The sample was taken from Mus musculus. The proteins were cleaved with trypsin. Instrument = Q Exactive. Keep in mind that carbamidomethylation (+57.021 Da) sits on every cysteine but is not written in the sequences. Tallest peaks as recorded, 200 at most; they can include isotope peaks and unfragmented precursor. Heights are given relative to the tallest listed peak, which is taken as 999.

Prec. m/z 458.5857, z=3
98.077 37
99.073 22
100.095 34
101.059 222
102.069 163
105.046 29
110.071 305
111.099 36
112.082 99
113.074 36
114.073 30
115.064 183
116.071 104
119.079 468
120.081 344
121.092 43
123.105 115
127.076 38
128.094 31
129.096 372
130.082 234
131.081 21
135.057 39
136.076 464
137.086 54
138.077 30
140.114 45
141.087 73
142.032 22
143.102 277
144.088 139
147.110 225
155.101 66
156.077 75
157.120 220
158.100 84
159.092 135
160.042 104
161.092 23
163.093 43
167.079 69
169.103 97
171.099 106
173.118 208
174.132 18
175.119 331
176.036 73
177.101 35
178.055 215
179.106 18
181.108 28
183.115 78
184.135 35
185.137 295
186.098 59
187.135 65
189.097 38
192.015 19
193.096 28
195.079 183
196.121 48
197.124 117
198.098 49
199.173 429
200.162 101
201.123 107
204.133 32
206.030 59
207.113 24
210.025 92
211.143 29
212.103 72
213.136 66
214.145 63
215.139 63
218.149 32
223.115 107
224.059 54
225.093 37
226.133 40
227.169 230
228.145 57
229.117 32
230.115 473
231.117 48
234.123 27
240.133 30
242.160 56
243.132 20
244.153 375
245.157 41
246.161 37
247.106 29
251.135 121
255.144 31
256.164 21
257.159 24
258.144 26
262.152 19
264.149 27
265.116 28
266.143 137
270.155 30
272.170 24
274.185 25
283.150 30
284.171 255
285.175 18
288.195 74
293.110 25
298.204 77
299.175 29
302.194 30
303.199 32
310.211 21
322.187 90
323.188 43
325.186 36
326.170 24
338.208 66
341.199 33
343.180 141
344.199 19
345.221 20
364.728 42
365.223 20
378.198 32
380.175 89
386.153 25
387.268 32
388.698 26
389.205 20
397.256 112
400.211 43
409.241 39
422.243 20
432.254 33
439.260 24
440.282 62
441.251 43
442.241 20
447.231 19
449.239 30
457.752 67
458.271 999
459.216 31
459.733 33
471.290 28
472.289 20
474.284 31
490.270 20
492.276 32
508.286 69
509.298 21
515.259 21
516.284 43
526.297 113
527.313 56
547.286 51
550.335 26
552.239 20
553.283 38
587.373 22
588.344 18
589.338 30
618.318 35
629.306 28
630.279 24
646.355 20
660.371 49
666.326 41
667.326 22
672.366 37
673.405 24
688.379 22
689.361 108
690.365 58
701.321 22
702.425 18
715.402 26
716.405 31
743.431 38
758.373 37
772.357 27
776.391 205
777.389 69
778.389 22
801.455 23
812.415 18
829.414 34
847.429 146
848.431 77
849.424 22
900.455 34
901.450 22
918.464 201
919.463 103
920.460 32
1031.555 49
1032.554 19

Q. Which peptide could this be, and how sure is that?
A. TQILAASYELHK (99%)

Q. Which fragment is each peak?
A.
imm. H	110.071
imm. Y	136.076
y1	147.110
b2-H2O	212.103
b2	230.115
b2 isotope	231.117
int(LAA)	256.164
y2	284.171
y2 isotope	285.175
b3-H2O	325.186
b3-NH3	326.170
y6^2	388.698
y3	397.256
y4-H2O	508.286
y9^2	516.284
y4	526.297
b5	527.313
y5	689.361
y5 isotope	690.365
y6-H2O	758.373
y6	776.391
y6 isotope	777.389
y6 2nd isotope	778.389
y7-H2O	829.414
y7	847.429
y7 isotope	848.431
y8-H2O	900.455
y8	918.464
y8 isotope	919.463
y8 2nd isotope	920.460
y9	1031.555
y9 isotope	1032.554

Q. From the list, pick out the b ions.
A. b2 and b5.